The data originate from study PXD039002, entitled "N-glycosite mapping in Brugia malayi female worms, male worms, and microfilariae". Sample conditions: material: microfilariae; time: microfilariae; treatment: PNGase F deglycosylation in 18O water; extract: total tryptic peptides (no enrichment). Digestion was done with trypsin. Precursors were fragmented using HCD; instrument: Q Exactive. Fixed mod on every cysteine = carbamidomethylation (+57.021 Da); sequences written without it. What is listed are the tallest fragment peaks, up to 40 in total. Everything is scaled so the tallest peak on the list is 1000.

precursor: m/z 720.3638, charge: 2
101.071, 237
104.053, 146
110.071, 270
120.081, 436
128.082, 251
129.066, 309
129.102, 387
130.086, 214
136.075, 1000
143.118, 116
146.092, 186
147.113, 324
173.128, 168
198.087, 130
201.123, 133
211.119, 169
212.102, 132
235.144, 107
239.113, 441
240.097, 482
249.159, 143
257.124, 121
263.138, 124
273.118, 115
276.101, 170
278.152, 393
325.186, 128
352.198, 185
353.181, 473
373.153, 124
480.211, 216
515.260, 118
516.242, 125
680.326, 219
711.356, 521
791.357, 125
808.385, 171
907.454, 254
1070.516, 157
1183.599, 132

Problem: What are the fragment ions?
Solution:
Imm-Y	136.075
p-H2O^2+	711.356
b2-NH3	240.097
b3-NH3	353.181
b2-H2O	239.113
y2	278.152
y1-H2O	129.102
y1	147.113
y8	907.454
a1	101.071
y6	680.326
y4	480.211
y1-NH3	130.086
b3-H2O	352.198
y7	808.385
int. SI-CO	173.128
y9	1070.516
Imm-M	104.053
int. SI	201.123
y10	1183.599
b4-NH3	516.242
y7-NH3	791.357
int. YV	263.138
b2	257.124
b4-H2O	515.260
int. YV-CO	235.144

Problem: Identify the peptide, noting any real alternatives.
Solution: QQLYVQSISDMK
P(correct): 99%
Competing matches: none found

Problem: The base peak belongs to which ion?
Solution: The peak at m/z 136.075 is assigned to Imm-Y, which represents the immonium ion of tyrosine.

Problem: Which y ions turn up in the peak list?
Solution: y1, y2, y4, y6, y7, y8, y9 and y10.

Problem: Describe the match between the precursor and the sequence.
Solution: The expected m/z is 720.3636, making the error +0.3 ppm.